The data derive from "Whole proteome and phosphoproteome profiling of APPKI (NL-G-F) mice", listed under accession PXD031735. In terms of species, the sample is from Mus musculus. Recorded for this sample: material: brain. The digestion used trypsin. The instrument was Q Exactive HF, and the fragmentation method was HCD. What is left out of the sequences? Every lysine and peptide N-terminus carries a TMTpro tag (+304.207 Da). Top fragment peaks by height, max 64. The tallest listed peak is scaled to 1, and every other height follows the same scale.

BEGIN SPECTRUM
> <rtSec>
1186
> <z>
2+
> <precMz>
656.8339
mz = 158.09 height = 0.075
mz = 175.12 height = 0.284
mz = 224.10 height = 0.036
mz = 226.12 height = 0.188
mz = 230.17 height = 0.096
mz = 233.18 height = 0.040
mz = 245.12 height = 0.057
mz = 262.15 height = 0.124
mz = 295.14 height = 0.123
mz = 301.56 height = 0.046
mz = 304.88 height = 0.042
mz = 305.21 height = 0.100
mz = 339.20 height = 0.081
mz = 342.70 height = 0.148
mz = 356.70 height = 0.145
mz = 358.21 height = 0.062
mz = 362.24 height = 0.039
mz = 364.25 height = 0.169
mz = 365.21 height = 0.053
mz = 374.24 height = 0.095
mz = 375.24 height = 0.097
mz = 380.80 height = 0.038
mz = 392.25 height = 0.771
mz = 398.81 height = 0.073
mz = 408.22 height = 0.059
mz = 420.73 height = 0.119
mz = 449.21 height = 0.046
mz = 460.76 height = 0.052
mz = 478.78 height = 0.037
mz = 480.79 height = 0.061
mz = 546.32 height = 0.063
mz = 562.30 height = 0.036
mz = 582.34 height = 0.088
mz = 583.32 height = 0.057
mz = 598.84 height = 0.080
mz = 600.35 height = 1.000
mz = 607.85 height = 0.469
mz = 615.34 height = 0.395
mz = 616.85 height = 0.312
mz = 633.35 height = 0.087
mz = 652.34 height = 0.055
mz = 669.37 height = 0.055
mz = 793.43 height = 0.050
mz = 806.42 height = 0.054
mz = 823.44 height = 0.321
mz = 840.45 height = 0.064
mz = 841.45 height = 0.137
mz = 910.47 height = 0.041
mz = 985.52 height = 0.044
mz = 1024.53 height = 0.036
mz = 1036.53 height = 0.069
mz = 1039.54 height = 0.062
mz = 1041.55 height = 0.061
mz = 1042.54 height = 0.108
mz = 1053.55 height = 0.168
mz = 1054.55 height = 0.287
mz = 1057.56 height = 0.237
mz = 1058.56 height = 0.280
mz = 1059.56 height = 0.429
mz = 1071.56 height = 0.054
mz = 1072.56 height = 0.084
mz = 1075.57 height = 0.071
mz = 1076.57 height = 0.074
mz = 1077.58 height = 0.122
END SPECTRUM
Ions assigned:
600.35 y5
392.25 b1
607.85 precursor-H3PO4^2+
615.34 b4-H3PO4
823.44 y8-H3PO4
175.12 y1
226.12 int(PQ)
364.25 a1
262.15 y2
305.21 intact tag
375.24 y3
582.34 y5-H2O
339.20 int(PQL)
158.09 y1-NH3
840.45 b6-H3PO4
546.32 b3
358.21 y3-NH3
583.32 y5-NH3
245.12 y2-NH3
669.37 y6-H3PO4
First choice: SPGS(ph)PQLSR
Conf.: 99%
Modified residues: phosphorylation on S4 | Elemental formula: C46[13C]7H91N14[15N]2O20P | Monoisotopic mass: 1311.6509 Da | Error: +1.8 ppm | Intensity explained: 51% | Cleavages seen: 6 of 8 | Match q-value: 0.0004 | Taxon: Mus musculus | Residues whose order the peaks leave open: P2-G3, P5-Q6